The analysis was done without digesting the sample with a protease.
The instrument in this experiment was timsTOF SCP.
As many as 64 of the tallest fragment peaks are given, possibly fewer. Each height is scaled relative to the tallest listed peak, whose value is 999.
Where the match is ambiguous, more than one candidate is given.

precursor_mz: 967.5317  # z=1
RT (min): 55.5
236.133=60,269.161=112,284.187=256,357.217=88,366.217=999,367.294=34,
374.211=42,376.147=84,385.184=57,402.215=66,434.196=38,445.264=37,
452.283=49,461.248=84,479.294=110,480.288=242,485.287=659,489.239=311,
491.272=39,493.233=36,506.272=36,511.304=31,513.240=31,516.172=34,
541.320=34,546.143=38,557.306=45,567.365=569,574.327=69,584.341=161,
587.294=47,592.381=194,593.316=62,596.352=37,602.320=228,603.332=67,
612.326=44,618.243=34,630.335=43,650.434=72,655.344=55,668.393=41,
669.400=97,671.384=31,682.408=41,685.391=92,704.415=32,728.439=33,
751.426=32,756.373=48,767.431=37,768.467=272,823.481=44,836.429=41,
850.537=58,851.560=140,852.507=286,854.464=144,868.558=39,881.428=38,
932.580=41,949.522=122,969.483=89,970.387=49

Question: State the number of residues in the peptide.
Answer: 8 residues in total.

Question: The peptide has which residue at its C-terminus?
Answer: Leucine or isoleucine [L/I].

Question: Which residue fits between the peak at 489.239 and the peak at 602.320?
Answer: Between the peaks lies a gap of 113.081, matching leucine or isoleucine (L/I), for which the residue mass is 113.084.

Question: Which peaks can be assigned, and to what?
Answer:
  269.161 y2+
  366.217 y3+
  374.211 int. PYL
  376.147 b3+
  479.294 y4+
  489.239 b4+
  574.327 a5+
  584.341 int. PYLLP
  592.381 y5+
  602.320 b5+
  603.332 b5+ iso1
  836.429 b7+
  852.507 y7+
  949.522 precursor-H2O+

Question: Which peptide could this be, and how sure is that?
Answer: DPYLLPHI (99%)

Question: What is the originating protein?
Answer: Serine/threonine-protein kinase tousled-like 2 (TLK2, Q86UE8), residues 738 to 745.

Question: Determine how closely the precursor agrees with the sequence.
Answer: The computed m/z is 967.5247; the error is therefore +7.2 ppm.

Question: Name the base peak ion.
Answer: Ion y3+ is the peak at m/z 366.217: the last 3 residues (PHI), charge 1+.